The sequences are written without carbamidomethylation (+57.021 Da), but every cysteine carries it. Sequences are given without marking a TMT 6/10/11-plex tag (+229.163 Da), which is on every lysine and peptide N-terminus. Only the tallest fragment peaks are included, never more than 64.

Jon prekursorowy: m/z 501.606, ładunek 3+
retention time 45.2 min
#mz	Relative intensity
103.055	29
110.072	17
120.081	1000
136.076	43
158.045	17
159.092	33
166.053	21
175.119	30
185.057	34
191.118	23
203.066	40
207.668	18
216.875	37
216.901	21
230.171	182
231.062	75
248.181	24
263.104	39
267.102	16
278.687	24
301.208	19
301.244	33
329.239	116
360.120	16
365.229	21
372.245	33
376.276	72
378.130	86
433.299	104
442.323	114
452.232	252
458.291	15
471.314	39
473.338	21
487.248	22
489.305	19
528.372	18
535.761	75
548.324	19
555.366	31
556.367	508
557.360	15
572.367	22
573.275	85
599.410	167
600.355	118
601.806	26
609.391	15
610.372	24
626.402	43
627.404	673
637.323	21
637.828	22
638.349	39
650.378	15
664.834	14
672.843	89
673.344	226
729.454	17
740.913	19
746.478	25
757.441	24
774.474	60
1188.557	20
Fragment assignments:
ion	m/z
y1 +K	376.276
y2 +G	433.299
y5^2 +WFD[+21.9819]	452.232
y8^2 +AVE	601.806
b1 +A	301.208
b2 +A	372.245
b3 +V	471.314
b4 +E	600.355
Imm-F	120.081
Imm-W	159.092
tag ion	230.171
Hits:
* AAVEWFDGK plus a sodium ion in place of a proton (+21.982 Da), site not determined - 90%
Measured neutral mass: 1501.796 Da

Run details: Biological source: Rattus norvegicus. Sample conditions: material: adenohypophysis; multiplexed conditions: negative control and GnRH (gonadorelin) treated. Cleavage enzyme: trypsin. Fragment spectra were generated by HCD and measured on Q Exactive HF.